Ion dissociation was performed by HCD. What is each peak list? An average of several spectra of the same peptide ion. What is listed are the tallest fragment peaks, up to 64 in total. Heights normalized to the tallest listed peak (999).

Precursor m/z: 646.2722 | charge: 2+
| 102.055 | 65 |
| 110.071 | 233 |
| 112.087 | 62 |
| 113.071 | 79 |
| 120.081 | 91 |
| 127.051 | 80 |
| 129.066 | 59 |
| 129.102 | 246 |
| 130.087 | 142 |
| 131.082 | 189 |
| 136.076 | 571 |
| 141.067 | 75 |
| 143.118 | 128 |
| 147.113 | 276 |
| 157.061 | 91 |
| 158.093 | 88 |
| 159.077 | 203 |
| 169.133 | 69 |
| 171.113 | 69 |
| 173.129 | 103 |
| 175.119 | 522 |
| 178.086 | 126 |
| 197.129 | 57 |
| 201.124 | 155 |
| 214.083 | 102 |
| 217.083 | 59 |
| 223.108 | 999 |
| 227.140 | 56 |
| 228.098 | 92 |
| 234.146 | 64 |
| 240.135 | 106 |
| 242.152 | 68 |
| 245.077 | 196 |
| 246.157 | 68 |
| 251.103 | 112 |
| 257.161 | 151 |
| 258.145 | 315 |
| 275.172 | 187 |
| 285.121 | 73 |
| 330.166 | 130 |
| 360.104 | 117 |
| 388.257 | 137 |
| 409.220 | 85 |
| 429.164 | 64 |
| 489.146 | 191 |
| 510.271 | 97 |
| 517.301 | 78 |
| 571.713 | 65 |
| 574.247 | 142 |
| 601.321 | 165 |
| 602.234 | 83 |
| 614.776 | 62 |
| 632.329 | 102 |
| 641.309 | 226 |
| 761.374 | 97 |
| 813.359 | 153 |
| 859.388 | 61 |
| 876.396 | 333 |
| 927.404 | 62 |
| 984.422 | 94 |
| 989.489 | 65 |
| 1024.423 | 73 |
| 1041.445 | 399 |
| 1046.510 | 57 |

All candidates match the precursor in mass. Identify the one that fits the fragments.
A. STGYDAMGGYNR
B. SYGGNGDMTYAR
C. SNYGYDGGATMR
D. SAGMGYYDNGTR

Answer: B, SYGGNGDMTYAR.

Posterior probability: 0.99
Fragment annotation:
112.09,R-NH3 immonium
136.08,Y immonium
158.09,y1-NH3
175.12,y1
223.11,a2
246.16,y2
251.10,b2
409.22,y3
510.27,y4
641.31,y5
813.36,y7
927.40,y8
984.42,y9
1024.42,y10-NH3
1041.45,y10